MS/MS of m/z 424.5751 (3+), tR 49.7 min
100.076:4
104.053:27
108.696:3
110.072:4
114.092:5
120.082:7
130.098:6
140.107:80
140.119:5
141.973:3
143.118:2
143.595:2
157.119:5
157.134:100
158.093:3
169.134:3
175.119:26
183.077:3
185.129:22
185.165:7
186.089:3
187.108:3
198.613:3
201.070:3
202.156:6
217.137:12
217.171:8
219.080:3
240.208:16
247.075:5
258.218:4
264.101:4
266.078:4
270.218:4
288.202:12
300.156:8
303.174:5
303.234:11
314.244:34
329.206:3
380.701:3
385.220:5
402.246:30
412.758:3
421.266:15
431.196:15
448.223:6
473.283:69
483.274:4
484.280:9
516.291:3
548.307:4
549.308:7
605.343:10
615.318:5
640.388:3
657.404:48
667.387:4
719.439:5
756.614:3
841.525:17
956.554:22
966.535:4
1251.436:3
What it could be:
- AIMDK[+56.0262]K[+56.0262]ANIR, probability 0.90
Elemental formula: C55H98N16O16S
Backbone bonds with an ion: 8 of 9
Precursor neutral mass: 1270.703 Da
Annotation:
100.076:4 [?]
104.053:27 [Imm-M]
108.696:3 [?]
110.072:4 [?]
114.092:5 [?]
120.082:7 [?]
130.098:6 [?]
140.107:80 [?]
140.119:5 [?]
141.973:3 [?]
143.118:2 [?]
143.595:2 [?]
157.119:5 [?]
157.134:100 [a2]
158.093:3 [y1-NH3]
169.134:3 [?]
175.119:26 [y1]
183.077:3 [?]
185.129:22 [b2]
185.165:7 [?]
186.089:3 [internal-AN]
187.108:3 [?]
198.613:3 [?]
201.070:3 [?]
202.156:6 [?]
217.137:12 [?]
217.171:8 [?]
219.080:3 [internal-MD-CO]
240.208:16 [?]
247.075:5 [internal-MD]
258.218:4 [?]
264.101:4 [?]
266.078:4 [?]
270.218:4 [?]
288.202:12 [y2]
300.156:8 [internal-DK[+56.0262]]
303.174:5 [?]
303.234:11 [?]
314.244:34 [?]
329.206:3 [y5 2+]
380.701:3 [?]
385.220:5 [y3-NH3]
402.246:30 [y3]
412.758:3 [y6-NH3 2+]
421.266:15 [y6 2+]
431.196:15 [b4]
448.223:6 [?]
473.283:69 [y4]
483.274:4 [?]
484.280:9 [internal-DK[+56.0262]K[+56.0262]]
516.291:3 [?]
548.307:4 [?]
549.308:7 [b9 2+]
605.343:10 [?]
615.318:5 [b5]
640.388:3 [?]
657.404:48 [y5]
667.387:4 [?]
719.439:5 [?]
756.614:3 [?]
841.525:17 [y6]
956.554:22 [y7]
966.535:4 [?]
1251.436:3 [?]

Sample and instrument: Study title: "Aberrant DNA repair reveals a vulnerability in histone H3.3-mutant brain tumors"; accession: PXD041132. Sample source (organism): Homo sapiens. Experimental condition: strain: U2OS; material: cells (histone gel bands from total extract). Enzymatic digestion was performed using trypsin. The measurements used Q Exactive HF as the mass spectrometer and HCD for fragmentation.